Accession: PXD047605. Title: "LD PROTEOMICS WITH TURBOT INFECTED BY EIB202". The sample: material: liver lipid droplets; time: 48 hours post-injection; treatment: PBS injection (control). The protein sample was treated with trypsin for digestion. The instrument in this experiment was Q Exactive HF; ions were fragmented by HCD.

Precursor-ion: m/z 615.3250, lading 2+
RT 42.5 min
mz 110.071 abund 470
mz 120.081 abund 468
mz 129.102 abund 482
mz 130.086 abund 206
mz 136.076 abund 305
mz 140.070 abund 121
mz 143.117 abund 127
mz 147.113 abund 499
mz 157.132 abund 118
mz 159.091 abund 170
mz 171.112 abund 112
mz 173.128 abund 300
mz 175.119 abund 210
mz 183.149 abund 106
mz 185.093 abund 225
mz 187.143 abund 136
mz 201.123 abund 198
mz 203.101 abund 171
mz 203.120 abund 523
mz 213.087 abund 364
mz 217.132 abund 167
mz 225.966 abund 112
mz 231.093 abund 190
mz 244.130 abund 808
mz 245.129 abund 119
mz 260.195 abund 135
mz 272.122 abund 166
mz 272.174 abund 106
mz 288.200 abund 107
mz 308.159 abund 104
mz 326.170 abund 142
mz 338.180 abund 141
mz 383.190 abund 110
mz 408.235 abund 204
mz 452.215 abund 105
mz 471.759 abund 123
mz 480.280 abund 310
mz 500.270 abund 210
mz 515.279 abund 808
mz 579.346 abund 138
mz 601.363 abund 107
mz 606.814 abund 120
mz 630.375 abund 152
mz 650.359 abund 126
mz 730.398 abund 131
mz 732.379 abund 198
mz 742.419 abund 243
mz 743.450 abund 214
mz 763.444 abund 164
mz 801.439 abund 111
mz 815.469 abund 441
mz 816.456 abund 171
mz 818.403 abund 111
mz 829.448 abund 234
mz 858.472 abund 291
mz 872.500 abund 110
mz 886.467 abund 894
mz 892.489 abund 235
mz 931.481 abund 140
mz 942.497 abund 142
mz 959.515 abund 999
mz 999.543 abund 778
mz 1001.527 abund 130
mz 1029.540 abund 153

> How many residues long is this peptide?
11 residues long.

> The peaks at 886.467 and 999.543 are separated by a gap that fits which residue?
The residue matching the gap of 113.076 is leucine or isoleucine (L/I), residue mass 113.084.

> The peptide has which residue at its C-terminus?
Lysine, K.

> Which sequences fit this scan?
ETLGSYVGYLK [confident, 99%]

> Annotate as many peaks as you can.
129.102 is y1-H2O+, 130.086 is y1-NH3+, 136.076 is Imm-Y, 147.113 is y1+, 203.101 is a2+, 213.087 is b2-H2O+, 260.195 is y2+, 326.170 is b3-H2O+, 383.190 is b4-H2O+, 480.280 is y4+, 500.270 is y9++, 579.346 is y5+, 606.814 is p-NH3++, 742.419 is y6+, 829.448 is y7+, 886.467 is y8+, 999.543 is y9+
Likely also present: TVHEILWGFK [z=2] - 201.123 is b2+, 338.180 is b3+, 650.359 is y5+, 763.444 is y6+, 892.489 is y7+